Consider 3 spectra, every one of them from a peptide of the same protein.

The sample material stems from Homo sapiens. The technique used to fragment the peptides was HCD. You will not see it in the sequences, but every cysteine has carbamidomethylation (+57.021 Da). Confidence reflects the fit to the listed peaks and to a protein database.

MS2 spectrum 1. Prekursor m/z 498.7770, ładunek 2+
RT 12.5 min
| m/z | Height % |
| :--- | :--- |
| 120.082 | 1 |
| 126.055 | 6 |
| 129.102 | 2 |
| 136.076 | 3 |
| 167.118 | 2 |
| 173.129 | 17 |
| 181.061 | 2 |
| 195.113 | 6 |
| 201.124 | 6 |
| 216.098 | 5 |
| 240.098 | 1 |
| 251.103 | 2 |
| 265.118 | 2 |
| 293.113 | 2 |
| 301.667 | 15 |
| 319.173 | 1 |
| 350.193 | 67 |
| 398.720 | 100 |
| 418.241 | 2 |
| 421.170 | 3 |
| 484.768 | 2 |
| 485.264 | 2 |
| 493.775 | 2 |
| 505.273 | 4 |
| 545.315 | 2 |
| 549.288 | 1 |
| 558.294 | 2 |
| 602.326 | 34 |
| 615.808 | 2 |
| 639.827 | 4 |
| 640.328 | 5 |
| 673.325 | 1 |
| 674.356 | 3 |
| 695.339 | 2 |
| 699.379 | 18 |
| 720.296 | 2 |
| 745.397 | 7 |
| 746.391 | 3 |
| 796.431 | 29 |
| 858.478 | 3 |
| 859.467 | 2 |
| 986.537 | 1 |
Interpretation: TVPPPSVSGR
Confidence: near certain
What each peak is: int PP-28 at 167.12; a2 at 173.13; int PP at 195.11; b2 at 201.12; y6^2+ at 301.67; y3 at 319.17; y7^2+ at 350.19; y8^2+ at 398.72; y4 at 418.24; y5 at 505.27; y6 at 602.33; y7 at 699.38; y8 at 796.43

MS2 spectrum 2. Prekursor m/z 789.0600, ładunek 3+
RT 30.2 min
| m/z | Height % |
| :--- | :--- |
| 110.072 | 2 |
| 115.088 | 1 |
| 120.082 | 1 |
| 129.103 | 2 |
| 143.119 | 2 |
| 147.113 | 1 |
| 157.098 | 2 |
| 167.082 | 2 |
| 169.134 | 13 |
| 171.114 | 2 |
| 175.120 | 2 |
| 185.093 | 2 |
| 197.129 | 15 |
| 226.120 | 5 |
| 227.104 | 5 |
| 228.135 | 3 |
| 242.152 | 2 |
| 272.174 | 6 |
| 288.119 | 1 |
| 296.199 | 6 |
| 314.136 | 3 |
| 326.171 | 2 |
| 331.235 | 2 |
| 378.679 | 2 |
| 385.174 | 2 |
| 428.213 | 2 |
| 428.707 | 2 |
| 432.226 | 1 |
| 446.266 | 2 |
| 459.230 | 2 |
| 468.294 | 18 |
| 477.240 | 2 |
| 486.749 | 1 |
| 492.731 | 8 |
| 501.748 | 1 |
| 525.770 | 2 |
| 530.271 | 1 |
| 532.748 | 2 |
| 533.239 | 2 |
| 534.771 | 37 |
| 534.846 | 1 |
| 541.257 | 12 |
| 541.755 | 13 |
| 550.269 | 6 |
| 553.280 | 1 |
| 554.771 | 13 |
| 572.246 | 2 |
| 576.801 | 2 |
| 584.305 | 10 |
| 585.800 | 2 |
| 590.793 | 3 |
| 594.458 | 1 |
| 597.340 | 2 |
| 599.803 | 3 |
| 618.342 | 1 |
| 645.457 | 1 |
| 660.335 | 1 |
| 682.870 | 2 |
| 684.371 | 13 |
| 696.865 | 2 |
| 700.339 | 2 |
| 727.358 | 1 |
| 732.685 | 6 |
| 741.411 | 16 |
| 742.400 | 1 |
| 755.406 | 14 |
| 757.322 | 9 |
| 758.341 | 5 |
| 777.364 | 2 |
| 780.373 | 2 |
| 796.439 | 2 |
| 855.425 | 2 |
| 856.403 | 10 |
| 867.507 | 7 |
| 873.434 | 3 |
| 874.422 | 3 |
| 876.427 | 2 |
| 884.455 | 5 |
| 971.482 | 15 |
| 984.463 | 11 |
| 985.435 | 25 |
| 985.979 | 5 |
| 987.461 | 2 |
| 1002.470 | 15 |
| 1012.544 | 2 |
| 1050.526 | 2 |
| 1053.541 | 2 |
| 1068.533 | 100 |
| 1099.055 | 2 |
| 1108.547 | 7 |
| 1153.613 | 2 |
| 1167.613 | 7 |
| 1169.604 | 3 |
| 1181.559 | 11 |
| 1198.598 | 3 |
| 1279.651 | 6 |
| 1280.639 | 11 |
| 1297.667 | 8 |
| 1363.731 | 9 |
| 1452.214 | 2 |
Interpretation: QPPHEANVEPVVPSEASEPVPR
Confidence: near certain
What each peak is: immonium H at 110.07; int PS-28 at 157.10; int PS-18 at 167.08; int PV-28 at 169.13; y1 at 175.12; int PS at 185.09; int PV at 197.13; b2 at 226.12; int EP at 227.10; y2 at 272.17; int SEA at 288.12; int PVV at 296.20; int PSE at 314.14; int VEP at 326.17; b7-18^2+ at 378.68; int PSEA at 385.17; b8-18^2+ at 428.21; b8-17^2+ at 428.71; y4 at 468.29; y9-18^2+ at 477.24; b9-18^2+ at 492.73; b9^2+ at 501.75; y10-18^2+ at 525.77; y10^2+ at 534.77; b10-18^2+ at 541.26; b10-17^2+ at 541.76; b10^2+ at 550.27; b5-17 at 572.25; y11^2+ at 584.31; b11-18^2+ at 590.79; y5 at 597.34; b11^2+ at 599.80; y6 at 684.37; y7 at 755.41; b7-17 at 757.32; y15^2+ at 796.44; b8-18 at 855.43; b8-17 at 856.40; b8 at 873.43; b17-17^2+ at 876.43; y8 at 884.46; y9 at 971.48; b9-18 at 984.46; b9-17 at 985.44; b9 at 1002.47; y10-18 at 1050.53; y10 at 1068.53; y11 at 1167.61; b11-17 at 1181.56; b11 at 1198.60; b12-18 at 1279.65; b12-17 at 1280.64; b12 at 1297.67; y13 at 1363.73

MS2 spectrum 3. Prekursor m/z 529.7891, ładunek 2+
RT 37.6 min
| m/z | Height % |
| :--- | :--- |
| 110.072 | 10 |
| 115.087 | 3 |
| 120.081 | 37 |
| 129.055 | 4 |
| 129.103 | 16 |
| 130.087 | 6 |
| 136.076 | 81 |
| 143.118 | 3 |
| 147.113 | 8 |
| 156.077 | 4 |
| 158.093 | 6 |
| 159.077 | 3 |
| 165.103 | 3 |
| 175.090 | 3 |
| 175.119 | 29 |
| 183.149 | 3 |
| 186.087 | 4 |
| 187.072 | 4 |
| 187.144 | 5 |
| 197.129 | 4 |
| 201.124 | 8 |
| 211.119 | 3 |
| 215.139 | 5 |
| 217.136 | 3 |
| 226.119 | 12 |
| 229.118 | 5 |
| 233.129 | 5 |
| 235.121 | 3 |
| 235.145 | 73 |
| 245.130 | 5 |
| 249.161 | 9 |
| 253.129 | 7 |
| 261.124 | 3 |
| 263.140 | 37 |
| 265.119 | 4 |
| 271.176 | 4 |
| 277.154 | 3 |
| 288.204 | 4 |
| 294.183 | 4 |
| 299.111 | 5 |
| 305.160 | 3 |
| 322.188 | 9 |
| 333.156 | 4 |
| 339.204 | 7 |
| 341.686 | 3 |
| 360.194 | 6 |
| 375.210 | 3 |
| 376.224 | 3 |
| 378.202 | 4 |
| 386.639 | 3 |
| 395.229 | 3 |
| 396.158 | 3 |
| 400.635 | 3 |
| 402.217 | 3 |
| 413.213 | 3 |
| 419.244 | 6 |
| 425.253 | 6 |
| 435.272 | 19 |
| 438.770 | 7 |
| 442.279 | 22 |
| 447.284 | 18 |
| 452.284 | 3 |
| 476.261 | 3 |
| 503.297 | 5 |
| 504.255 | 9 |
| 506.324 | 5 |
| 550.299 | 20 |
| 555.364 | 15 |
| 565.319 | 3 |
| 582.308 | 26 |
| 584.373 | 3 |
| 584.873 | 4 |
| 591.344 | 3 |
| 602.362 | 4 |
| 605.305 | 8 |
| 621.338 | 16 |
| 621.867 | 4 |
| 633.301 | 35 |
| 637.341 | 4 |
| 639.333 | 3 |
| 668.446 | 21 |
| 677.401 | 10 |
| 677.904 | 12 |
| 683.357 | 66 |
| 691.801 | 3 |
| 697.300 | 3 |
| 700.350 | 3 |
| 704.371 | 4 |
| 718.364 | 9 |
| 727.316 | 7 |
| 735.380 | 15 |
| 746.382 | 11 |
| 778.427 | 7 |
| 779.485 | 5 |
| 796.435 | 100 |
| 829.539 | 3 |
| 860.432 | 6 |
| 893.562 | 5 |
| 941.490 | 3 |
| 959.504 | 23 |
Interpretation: VYLTYMLR
Confidence: near certain
What each peak is: immonium Y at 136.08; y1-17 at 158.09; y1 at 175.12; int LT-28 at 187.14; int LT-18 at 197.13; int LT at 215.14; a2 at 235.15; b2-18 at 245.13; int YL-28 at 249.16; b2 at 263.14; int TY at 265.12; y2-17 at 271.18; int YL at 277.15; y2 at 288.20; int YLT-18 at 360.19; b3 at 376.22; int YLT at 378.20; int TYM at 396.16; y3-17 at 402.22; y3 at 419.24; y4 at 582.31; y5 at 683.36; y6-18 at 778.43; y6 at 796.44; y7-18 at 941.49; y7 at 959.50

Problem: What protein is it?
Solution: TraB domain-containing protein (TRABD, Q9H4I3).

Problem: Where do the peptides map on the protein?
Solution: QPPHEANVEPVVPSEASEPVPR (7-28), VYLTYMLR (261-268), TVPPPSVSGR (319-328).

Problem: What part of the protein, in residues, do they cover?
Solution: 40/376 residues (11%).